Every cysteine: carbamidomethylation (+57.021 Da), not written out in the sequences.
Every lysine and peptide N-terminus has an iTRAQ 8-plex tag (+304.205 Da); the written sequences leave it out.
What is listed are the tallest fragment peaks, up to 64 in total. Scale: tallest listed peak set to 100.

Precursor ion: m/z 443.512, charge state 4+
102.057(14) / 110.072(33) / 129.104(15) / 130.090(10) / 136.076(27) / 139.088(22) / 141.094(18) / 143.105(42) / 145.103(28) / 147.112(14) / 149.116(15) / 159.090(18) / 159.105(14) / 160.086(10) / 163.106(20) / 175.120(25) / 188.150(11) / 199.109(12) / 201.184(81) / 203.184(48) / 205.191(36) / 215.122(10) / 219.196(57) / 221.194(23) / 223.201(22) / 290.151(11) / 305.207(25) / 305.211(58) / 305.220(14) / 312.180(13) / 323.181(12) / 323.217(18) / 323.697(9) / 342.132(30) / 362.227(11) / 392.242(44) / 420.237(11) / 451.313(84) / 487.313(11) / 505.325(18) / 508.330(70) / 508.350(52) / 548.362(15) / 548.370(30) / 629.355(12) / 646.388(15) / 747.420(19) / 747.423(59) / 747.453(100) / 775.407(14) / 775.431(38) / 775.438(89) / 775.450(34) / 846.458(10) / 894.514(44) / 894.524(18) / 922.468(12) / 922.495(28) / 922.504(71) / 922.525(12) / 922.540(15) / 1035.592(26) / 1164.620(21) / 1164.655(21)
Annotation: 451.313 y1 | 508.330 y2 | 646.388 b3 | 323.697 b3++ | 775.438 b4 | 922.504 b5 | 1035.592 b6 | 1164.620 b7 | 629.355 b3-NH3 | 305.211 whole tag
Putative IDs:
#1 RANEFLEVGK: 0.99
Calculated mass: 1770.0249 Da | Bonds covered: 7 of 9 | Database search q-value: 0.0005 | Protein match: Eukaryotic translation initiation factor 3 subunit A (EIF3A, A0ABI7WQT7) | Location: 14-23 | Residues the ladder does not order: R1-N3

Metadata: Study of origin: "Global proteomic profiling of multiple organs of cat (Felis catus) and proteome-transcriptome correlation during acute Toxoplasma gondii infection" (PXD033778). Organism(s): Felis catus. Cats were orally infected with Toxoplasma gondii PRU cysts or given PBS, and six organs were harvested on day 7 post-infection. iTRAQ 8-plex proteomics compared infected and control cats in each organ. Conditions of this sample: time: 7 days post-infection. Protease: trypsin. Tandem mass spectra were obtained on TripleTOF 5600.